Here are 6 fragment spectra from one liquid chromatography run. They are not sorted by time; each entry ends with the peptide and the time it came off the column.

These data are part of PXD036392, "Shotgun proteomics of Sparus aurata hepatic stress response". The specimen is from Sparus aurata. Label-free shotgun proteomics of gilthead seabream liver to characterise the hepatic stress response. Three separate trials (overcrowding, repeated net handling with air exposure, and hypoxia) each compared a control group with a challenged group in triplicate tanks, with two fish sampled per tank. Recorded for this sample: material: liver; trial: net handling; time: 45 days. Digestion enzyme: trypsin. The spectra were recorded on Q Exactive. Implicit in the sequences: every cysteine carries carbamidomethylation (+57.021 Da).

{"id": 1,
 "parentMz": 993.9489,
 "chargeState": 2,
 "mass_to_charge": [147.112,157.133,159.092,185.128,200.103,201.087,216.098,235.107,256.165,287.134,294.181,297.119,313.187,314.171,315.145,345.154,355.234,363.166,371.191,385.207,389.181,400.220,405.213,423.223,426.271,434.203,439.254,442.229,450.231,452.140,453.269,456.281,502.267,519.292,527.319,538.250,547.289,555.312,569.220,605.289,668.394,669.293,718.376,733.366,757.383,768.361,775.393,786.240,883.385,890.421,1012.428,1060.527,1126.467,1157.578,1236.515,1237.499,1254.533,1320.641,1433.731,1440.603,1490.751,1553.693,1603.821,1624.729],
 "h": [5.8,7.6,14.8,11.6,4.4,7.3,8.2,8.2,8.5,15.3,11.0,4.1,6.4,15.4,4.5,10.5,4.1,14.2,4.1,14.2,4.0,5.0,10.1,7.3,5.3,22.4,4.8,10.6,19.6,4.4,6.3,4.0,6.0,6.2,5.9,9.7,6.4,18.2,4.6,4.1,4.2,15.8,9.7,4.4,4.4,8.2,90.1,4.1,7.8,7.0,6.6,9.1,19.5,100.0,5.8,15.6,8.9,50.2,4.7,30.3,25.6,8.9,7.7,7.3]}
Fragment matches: [(147.11, "y1 +K"), (294.18, "y2 +F"), (423.22, "y3 +E"), (538.25, "y4 +D"), (669.29, "y5 +M"), (768.36, "y6 +V"), (883.39, "y7 +D"), (1012.43, "y8 +E"), (1126.47, "y9 +N"), (1254.53, "y10 +Q"), (1440.60, "y11 +W"), (1553.69, "y12 +L"), (1624.73, "y13 +A"), (235.11, "b2 +FS"), (363.17, "b3 +Q"), (434.20, "b4 +A"), (547.29, "b5 +L"), (733.37, "b6 +W"), (405.21, "y3-H2O"), (1236.52, "y10-H2O"), (1237.50, "y10-NH3"), (345.15, "b3-H2O"), (519.29, "a5"), (287.13, "int(SQA)"), (313.19, "int(QAL)"), (400.22, "int(SQAL)"), (159.09, "immonium W")]
Assignment: FSQALWQNEDVMDEFK [almost certain]
Probable co-eluting peptide: AIAELGIYPAVDPLDSTSR (2+, m/z 994.52): b2 185.13, b3 256.17, b4 385.21, y4 450.23, b6 555.31, b7 668.39, y7 775.39, y8 890.42, y10 1060.53, y11 1157.58, y12 1320.64, y13 1433.73, y14 1490.75, y15 1603.82
RT (min): 129.4

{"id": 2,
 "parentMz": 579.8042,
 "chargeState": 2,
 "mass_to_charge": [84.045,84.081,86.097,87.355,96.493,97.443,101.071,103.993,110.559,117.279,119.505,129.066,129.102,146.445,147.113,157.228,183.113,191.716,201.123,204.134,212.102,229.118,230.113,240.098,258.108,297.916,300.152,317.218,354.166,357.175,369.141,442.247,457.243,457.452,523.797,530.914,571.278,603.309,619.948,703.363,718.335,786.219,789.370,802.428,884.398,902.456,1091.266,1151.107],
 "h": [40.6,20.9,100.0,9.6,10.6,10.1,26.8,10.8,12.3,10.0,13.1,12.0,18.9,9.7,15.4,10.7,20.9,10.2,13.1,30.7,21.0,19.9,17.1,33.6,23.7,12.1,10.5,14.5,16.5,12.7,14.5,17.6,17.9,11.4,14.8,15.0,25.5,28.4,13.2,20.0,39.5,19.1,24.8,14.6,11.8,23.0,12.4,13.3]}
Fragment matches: [(147.11, "y1 +K"), (204.13, "y2 +G"), (317.22, "y3 +L"), (703.36, "y6 +EQE"), (802.43, "y7 +V"), (229.12, "b2 +LD"), (357.18, "b3 +Q"), (129.10, "y1-H2O"), (201.12, "a2"), (84.05, "immonium E-H2O"), (84.08, "immonium K-NH3"), (86.10, "immonium L/I"), (101.07, "immonium Q")]
Assignment: LDQVEQELGK [almost certain]
Probable co-eluting peptide: QEIADIEEGR (2+, m/z 580.28): b2 258.11, y5 603.31, y6 718.34, y7 789.37, y8 902.46
RT (min): 42.7

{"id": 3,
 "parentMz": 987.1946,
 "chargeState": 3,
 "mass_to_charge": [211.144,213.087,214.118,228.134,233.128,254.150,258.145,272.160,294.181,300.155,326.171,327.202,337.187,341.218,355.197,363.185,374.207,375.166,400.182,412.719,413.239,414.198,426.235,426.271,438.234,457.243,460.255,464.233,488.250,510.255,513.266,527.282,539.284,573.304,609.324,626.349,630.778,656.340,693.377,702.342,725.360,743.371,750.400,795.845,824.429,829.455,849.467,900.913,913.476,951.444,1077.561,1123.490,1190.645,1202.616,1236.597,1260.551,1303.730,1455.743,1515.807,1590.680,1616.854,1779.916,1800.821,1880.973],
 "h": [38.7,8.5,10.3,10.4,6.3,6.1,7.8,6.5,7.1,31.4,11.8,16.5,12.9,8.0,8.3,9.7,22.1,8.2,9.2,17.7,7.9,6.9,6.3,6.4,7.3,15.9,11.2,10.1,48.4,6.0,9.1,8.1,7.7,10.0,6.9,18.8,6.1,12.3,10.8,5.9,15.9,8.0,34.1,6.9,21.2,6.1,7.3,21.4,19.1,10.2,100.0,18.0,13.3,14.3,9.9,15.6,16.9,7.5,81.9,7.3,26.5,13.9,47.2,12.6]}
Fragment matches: [(693.38, "y6"), (750.40, "y7 +G"), (849.47, "y8 +V"), (1077.56, "y10 +PM"), (539.28, "y10++"), (1190.65, "y11 +L"), (1303.73, "y12 +L"), (1515.81, "y14 +PD"), (1616.85, "y15 +T"), (1779.92, "y16 +Y"), (1880.97, "y17 +T"), (300.16, "b3 +ADI"), (413.24, "b4 +I"), (527.28, "b5 +N"), (626.35, "b6 +V"), (510.26, "b5-NH3"), (609.32, "b6-NH3"), (272.16, "a3"), (211.14, "int(PI)"), (213.09, "int(PD)"), (214.12, "int(NV)"), (228.13, "int(IN)"), (254.15, "int(VGP)"), (326.17, "int(PDL)"), (327.20, "int(INV)"), (341.22, "int(IIN)"), (355.20, "int(SGPI)"), (426.27, "int(INVV)")]
Assignment: ADIINVVSGPITYTPDLLPMVGPHQGVR [almost certain]
RT (min): 142.5

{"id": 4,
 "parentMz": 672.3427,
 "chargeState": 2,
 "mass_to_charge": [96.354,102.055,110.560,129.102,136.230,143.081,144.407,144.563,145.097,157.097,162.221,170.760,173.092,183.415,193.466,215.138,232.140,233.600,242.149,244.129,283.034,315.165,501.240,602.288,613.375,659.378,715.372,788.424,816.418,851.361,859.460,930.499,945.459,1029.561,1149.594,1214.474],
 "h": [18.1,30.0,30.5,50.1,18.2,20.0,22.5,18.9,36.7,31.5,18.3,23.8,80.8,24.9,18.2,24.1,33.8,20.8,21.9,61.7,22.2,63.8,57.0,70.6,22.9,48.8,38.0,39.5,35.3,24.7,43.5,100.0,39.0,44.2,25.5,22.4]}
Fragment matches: [(232.14, "y2 +GR"), (501.24, "y5 +PGD"), (602.29, "y6 +T"), (715.37, "y7 +I"), (816.42, "y8 +T"), (945.46, "y9 +E"), (157.10, "b2 +GV"), (129.10, "a2"), (102.06, "immonium E")]
Assignment: GVEIETITPGDGR [almost certain]
Probable co-eluting peptide: TAAAVAAESGILNR (2+, m/z 672.37): b2 173.09, b3 244.13, b4 315.17, y6 659.38, y7 788.42, y8 859.46, y9 930.50, y10 1029.56
RT (min): 61.7

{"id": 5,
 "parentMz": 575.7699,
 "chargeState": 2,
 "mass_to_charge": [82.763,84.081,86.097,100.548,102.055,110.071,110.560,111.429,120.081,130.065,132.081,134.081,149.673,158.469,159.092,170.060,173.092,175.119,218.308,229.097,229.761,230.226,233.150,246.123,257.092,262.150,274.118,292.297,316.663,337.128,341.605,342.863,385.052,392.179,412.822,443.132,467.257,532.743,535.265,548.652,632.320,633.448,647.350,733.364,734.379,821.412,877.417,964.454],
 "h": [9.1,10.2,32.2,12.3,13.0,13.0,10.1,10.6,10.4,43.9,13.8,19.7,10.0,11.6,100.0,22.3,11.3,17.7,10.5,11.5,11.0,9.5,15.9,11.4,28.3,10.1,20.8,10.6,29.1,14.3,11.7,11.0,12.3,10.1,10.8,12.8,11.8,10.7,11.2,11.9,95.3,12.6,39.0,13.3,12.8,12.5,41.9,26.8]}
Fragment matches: [(175.12, "y1 +R"), (262.15, "y2 +S"), (535.27, "y4 +IC"), (632.32, "y5 +P"), (316.66, "y5++"), (733.36, "y6 +T"), (877.42, "y8 +GS"), (964.45, "y9 +S"), (274.12, "b2 +WS"), (246.12, "a2"), (86.10, "immonium L/I"), (159.09, "immonium W")]
Assignment: WSGSTPICSR [almost certain]
RT (min): 37.7

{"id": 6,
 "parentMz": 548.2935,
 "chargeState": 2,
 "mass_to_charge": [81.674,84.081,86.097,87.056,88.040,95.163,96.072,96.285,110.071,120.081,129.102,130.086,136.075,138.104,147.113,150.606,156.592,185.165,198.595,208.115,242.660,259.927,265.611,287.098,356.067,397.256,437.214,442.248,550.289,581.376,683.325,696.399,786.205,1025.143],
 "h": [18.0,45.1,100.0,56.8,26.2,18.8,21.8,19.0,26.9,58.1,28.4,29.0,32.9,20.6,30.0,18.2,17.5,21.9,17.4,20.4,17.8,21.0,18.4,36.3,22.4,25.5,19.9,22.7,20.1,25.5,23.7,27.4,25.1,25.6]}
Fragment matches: [(147.11, "y1 +K"), (397.26, "y3 +HL"), (581.38, "y5 +LA"), (696.40, "y6 +D"), (287.10, "b3 +DGN"), (129.10, "y1-H2O"), (130.09, "y1-NH3"), (88.04, "a1"), (437.21, "int(DLAH)"), (84.08, "immonium K-NH3"), (86.10, "immonium L/I"), (87.06, "immonium N"), (110.07, "immonium H")]
Assignment: DGNIDLAHLK [almost certain]
RT (min): 51.1